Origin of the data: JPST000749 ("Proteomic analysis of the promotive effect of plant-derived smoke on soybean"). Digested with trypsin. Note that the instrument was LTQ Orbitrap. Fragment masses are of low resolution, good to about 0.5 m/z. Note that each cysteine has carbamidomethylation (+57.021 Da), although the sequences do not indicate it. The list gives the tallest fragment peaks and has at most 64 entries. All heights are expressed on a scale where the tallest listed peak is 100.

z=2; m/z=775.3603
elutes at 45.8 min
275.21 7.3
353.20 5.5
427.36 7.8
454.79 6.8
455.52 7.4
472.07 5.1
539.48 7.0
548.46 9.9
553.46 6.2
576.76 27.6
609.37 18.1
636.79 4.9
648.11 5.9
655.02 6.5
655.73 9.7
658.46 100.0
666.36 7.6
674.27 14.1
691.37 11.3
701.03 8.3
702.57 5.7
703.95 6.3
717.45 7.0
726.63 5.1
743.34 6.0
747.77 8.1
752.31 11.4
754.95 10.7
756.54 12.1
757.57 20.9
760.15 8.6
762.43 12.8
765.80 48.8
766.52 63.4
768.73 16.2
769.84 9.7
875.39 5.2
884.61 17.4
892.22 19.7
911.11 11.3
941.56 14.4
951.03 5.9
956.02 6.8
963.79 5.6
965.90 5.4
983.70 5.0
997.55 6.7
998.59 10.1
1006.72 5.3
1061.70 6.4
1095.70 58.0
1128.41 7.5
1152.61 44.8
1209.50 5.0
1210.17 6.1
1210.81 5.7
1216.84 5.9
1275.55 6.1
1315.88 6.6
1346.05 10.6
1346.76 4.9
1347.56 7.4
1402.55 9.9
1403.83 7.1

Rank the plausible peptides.
  SFYGPGGPYAMFAGK, probability 0.99

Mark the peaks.
658.46 (y13++) | 766.52 (parent-H2O++) | 1095.70 (y11) | 1152.61 (y12) | 576.76 (y12++) | 609.37 (b6) | 884.61 (y8) | 941.56 (y9) | 998.59 (y10) | 548.46 (y11++) | 427.36 (a4) | 666.36 (b7) | 275.21 (y3) | 1403.83 (b14) | 997.55 (b10) | 553.46 (y5) | 1275.55 (b12) | 1346.76 (b13)

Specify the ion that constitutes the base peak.
The peak at m/z 658.46 is assigned to y13++, which represents the last 13 residues (YGPGGPYAMFAGK), charge 2+.

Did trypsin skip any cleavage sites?
Zero missed sites.

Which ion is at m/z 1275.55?
For m/z 1275.55, the assignment is b12: the first 12 residues (SFYGPGGPYAMF), charge 1+.

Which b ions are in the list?
b6, b7, b10, b12, b13 and b14.